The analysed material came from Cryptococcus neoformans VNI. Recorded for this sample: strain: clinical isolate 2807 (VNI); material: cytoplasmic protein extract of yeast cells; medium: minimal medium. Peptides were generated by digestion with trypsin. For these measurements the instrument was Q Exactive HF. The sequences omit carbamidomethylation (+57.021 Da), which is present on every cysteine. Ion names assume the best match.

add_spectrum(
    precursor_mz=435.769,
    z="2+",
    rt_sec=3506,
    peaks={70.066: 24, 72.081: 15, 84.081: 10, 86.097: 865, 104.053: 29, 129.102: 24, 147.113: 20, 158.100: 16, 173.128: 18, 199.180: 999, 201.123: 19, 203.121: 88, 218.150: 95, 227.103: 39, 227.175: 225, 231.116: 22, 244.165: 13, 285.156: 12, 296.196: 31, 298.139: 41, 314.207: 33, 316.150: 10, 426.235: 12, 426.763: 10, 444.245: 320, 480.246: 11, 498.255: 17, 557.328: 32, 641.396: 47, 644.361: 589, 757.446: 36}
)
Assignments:
147.113,y1 +K
218.150,y2 +A
444.245,y4 +PE
557.328,y5 +L
644.361,y6 +S
757.446,y7 +I
227.175,b2 +LI
314.207,b3 +S
129.102,y1-H2O
201.123,y2-NH3
426.235,y4-H2O
296.196,b3-H2O
199.180,a2
426.763,precursor-H2O++
227.103,internal PE
298.139,internal PEA
70.066,imm. P
84.081,imm. K-NH3
86.097,imm. L/I
Proposed sequence: LISLPEAK (very high)
Cleavages seen: 6 of 7
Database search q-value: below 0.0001
Source protein: Large subunit ribosomal protein L27Ae (CNAG_03747, J9VFV3)
Position in protein: 78-85
Species: Cryptococcus neoformans
Observed mass: 869.523 Da
Residues whose order the peaks leave open: P5-E6